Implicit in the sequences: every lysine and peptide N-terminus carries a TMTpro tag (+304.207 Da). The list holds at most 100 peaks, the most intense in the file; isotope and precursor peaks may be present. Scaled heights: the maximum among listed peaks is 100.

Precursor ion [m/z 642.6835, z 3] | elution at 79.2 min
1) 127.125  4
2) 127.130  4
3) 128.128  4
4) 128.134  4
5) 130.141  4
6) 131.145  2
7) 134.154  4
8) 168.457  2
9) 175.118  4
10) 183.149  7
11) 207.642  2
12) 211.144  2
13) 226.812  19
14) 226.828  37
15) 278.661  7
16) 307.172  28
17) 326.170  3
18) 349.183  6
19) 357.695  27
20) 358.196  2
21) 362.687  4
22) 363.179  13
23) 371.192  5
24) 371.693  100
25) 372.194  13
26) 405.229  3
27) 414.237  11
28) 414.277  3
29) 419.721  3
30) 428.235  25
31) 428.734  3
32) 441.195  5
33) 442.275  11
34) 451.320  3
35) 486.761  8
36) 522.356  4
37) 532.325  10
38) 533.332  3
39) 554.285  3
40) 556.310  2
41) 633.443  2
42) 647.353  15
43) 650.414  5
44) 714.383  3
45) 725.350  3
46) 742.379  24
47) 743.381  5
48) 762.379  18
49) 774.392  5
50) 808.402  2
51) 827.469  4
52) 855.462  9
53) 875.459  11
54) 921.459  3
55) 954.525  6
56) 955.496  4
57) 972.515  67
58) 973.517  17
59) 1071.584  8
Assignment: HNGEIVPLDDIMLR
Est. probability: 99%
Share of listed intensity explained: 77%
Backbone bonds with an ion: 11 of 13
Order not fixed by the main ion series: I11-L13
Fragment annotation: 127.125 [reporter ion], 127.130 [reporter ion], 128.128 [reporter ion], 128.134 [reporter ion], 130.141 [reporter ion], 131.145 [reporter ion], 134.154 [reporter ion], 175.118 [y1], 183.149 [internal PL-CO], 211.144 [internal PL], 278.661 [b2^2], 307.172 [b3^2], 326.170 [internal PLD], 362.687 [b4-H2O^2], 363.179 [b4-NH3^2], 371.693 [b4^2], 372.194 [b4^2 iso1], 414.277 [a1], 419.721 [b5-NH3^2], 428.235 [b5^2], 428.734 [b5^2 iso1], 441.195 [internal PLDD], 442.275 [b1], 486.761 [y8^2], 532.325 [y4], 533.332 [y4 iso1], 556.310 [b2], 647.353 [y5], 714.383 [a4], 725.350 [b4-NH3], 742.379 [b4], 743.381 [b4 iso1], 762.379 [y6], 827.469 [a5], 855.462 [b5], 875.459 [y7], 954.525 [b6], 955.496 [y8-NH3], 972.515 [y8], 973.517 [y8 iso1], 1071.584 [y9]

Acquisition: Digestion of the proteins employed trypsin. Spectra from Orbitrap Fusion Lumos.